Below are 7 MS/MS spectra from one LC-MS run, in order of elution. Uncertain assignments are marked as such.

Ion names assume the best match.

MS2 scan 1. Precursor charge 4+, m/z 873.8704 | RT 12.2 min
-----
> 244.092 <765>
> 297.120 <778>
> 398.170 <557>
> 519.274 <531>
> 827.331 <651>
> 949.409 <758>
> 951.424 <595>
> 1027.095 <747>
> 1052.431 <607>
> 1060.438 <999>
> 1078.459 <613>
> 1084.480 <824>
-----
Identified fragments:
| m/z | ion |
|---|---|
| 519.27 | y4 |
| 949.41 | y8 |
| 1078.46 | y9 |
| 1060.44 | y18(2+) |
| 244.09 | b2 |
| 297.12 | b3-H2O |
| 398.17 | b4-H2O |
Sequence: ENATNETEEKPEPEKNGEEEEEGEEDEKDK as its M+1 isotope (weak)

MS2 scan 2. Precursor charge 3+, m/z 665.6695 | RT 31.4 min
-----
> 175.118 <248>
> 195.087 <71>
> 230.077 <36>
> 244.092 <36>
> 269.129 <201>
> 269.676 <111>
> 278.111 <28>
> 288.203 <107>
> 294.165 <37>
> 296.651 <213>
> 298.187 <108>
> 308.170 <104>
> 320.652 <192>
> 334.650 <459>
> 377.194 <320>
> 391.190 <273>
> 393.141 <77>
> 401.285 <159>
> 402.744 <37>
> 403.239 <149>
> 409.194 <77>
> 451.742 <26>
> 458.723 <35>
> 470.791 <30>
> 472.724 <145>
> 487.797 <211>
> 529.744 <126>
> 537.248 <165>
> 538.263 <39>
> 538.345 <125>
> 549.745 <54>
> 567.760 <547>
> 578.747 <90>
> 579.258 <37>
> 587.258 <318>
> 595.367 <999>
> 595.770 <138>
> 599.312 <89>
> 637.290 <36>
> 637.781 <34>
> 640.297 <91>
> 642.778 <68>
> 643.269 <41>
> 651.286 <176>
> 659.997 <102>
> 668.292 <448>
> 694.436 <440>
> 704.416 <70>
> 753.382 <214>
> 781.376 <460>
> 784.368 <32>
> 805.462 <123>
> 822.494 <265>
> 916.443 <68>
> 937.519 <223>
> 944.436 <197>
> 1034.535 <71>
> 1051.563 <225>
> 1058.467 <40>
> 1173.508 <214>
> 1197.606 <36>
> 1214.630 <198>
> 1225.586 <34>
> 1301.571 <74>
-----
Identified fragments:
| m/z | ion |
|---|---|
| 175.12 | y1 |
| 288.20 | y2 |
| 401.29 | y3 |
| 538.35 | y4 |
| 269.68 | y4(2+) |
| 595.37 | y5 |
| 298.19 | y5(2+) |
| 694.44 | y6 |
| 822.49 | y7 |
| 937.52 | y8 |
| 1051.56 | y9 |
| 1214.63 | y10 |
| 294.17 | b2 |
| 409.19 | b3 |
| 537.25 | b4 |
| 269.13 | b4(2+) |
| 668.29 | b5 |
| 334.65 | b5(2+) |
| 781.38 | b6 |
| 391.19 | b6(2+) |
| 944.44 | b7 |
| 472.72 | b7(2+) |
| 529.74 | b8(2+) |
| 1173.51 | b9 |
| 587.26 | b9(2+) |
| 1301.57 | b10 |
| 651.29 | b10(2+) |
| 805.46 | y7-NH3 |
| 403.24 | y7-NH3(2+) |
| 1034.54 | y9-NH3 |
| 1197.61 | y10-NH3 |
| 578.75 | b9-NH3(2+) |
| 642.78 | b10-NH3(2+) |
| 640.30 | a5 |
| 753.38 | a6 |
| 916.44 | a7 |
| 660.00 | precursor-NH3(3+) |
| 195.09 | internal-GH |
| 230.08 | internal-ND |
| 244.09 | internal-DQ |
| 278.11 | internal-YN |
| 308.17 | internal-GHL |
| 393.14 | internal-YND |
Sequence: HRDQMIYNDQVGHLLR (moderate)

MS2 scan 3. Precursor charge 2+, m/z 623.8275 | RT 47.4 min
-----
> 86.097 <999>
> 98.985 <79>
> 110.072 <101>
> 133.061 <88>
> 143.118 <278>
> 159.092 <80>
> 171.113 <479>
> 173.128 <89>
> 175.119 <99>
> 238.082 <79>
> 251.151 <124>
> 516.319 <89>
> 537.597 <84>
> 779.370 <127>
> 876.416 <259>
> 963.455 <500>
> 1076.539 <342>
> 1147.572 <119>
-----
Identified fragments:
| m/z | ion |
|---|---|
| 175.12 | y1 |
| 516.32 | y4 |
| 876.42 | y7 |
| 963.46 | y8 |
| 1076.54 | y9 |
| 1147.57 | y10 |
| 171.11 | b2 |
| 143.12 | a2 |
| 86.10 | imm L/I |
Sequence: VALSNMN[Deamidated]LIDR (weak); alternatively VALSN[Deamidated]MNLIDR (very weak)

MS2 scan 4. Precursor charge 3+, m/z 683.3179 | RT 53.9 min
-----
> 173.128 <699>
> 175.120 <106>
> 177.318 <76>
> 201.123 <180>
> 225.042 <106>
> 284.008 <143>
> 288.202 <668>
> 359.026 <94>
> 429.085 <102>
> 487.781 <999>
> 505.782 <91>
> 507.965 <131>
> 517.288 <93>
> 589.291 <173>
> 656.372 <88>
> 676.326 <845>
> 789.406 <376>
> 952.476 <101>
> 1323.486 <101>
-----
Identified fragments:
| m/z | ion |
|---|---|
| 175.12 | y1 |
| 288.20 | y2 |
| 589.29 | y5 |
| 676.33 | y6 |
| 789.41 | y7 |
| 952.48 | y8 |
| 201.12 | b2 |
| 173.13 | a2 |
Sequence: SISVNSDYETYLSADDLR (strong)
PTMs: none
Calculated monoisotopic mass: 2046.9382 Da
Order not fixed by the main ion series: S1-I2, S3-T10, A14-D16

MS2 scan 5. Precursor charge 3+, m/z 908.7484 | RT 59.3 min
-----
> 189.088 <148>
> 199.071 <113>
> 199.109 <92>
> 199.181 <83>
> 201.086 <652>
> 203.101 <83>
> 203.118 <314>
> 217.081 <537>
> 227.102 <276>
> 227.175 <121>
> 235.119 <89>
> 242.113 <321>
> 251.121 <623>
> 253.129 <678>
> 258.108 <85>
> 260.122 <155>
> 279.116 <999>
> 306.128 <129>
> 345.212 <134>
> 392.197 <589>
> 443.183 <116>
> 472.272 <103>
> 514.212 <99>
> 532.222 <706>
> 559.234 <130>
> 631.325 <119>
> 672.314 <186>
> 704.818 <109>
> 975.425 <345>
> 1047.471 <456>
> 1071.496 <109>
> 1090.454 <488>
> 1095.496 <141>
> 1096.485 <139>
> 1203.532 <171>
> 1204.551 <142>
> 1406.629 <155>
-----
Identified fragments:
| m/z | ion |
|---|---|
| 306.13 | y3 |
| 532.22 | y5 |
| 975.43 | y9 |
| 1090.45 | y10 |
| 1203.53 | y11 |
| 279.12 | b2 |
| 392.20 | b3 |
| 1096.49 | b19(2+) |
| 201.09 | y2-H2O |
| 514.21 | y5-H2O |
| 251.12 | a2 |
| 189.09 | internal-ES-CO |
| 199.07 | internal-ES-H2O |
| 199.11 | internal-EP-CO |
| 199.18 | internal-LL-CO |
| 217.08 | internal-ES |
| 227.10 | internal-EP |
| 227.18 | internal-LL |
| 258.11 | internal-EQ |
Sequence: FMLLNEQTEEN[Deamidated]GLIDGKEEPESEA as its M+1 isotope (moderate); alternatively FMLLN[Deamidated]EQTEENGLIDGKEEPESEA as its M+1 isotope (very weak)
Protein: DCC-interacting protein 13-beta (appl2.L, Q642Q2)
Position in protein: 639-662
Protein's organism: Xenopus laevis

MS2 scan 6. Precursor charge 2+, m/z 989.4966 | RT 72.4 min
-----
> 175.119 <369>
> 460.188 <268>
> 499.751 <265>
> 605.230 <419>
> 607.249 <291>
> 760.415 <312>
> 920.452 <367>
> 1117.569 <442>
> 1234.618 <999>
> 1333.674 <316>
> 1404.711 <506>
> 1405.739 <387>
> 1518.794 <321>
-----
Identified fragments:
| m/z | ion |
|---|---|
| 175.12 | y1 |
| 607.25 | y5 |
| 920.45 | y8 |
| 1234.62 | y11 |
| 1333.67 | y12 |
| 1404.71 | y13 |
| 460.19 | b4 |
Sequence: QMAEIAVNSILTVADMDR as its M+1 isotope (strong)
PTMs: none
Calculated monoisotopic mass: 1975.9707 Da
Order not fixed by the main ion series: Q1-E4, N8-I10, L11-V13, A14-D17

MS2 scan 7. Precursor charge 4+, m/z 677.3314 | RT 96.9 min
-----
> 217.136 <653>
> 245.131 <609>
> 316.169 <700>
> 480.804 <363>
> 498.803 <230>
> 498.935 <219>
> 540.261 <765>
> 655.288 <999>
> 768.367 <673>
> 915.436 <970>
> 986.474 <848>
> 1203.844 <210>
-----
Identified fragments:
| m/z | ion |
|---|---|
| 540.26 | y4 |
| 655.29 | y5 |
| 768.37 | y6 |
| 915.44 | y7 |
| 986.47 | y8 |
| 245.13 | b2 |
| 316.17 | b3 |
| 217.14 | a2 |
Sequence: IMAIVDPNNSGMVTFQAFIDFMSR as its M+2 isotope (strong)
PTMs: none
Calculated monoisotopic mass: 2703.2859 Da
Order not fixed by the main ion series: I1-M2, I4-Q16, F21-R24

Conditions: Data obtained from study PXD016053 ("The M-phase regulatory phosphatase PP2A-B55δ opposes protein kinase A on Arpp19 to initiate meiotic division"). The analysed material came from Xenopus laevis. Digestion was done with trypsin. Tandem mass spectra were obtained on Q Exactive Plus.